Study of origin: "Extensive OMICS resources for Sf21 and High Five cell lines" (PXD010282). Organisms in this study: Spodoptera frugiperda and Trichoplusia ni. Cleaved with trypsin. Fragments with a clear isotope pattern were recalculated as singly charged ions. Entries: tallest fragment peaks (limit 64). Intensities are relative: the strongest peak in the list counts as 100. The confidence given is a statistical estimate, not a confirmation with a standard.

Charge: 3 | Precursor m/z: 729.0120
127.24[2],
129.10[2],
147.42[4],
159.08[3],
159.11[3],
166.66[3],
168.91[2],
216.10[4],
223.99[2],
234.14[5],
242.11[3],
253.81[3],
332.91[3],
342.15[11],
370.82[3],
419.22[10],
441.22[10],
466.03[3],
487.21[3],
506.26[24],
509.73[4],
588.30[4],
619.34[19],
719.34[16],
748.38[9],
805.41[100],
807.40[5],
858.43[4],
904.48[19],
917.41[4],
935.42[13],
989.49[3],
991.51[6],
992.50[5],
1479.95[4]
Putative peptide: FGHVFMSETGTSVGEISGQSK (99%)
Mods: none
Cleavages seen: 13 of 20
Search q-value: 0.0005
What each peak is:
127.24[2] [?],
129.10[2] [y1-H2O],
147.42[4] [?],
159.08[3] [int. TG],
159.11[3] [?],
166.66[3] [?],
168.91[2] [?],
216.10[4] [int. QS],
223.99[2] [?],
234.14[5] [y2],
242.11[3] [?],
253.81[3] [?],
332.91[3] [?],
342.15[11] [b3],
370.82[3] [?],
419.22[10] [y4],
441.22[10] [b4],
466.03[3] [?],
487.21[3] [?],
506.26[24] [y5],
509.73[4] [b9-H2O++],
588.30[4] [b5],
619.34[19] [y6],
719.34[16] [b6],
748.38[9] [y7],
805.41[100] [y8],
807.40[5] [?],
858.43[4] [?],
904.48[19] [y9],
917.41[4] [b8-H2O],
935.42[13] [b8],
989.49[3] [?],
991.51[6] [y10],
992.50[5] [?],
1479.95[4] [?]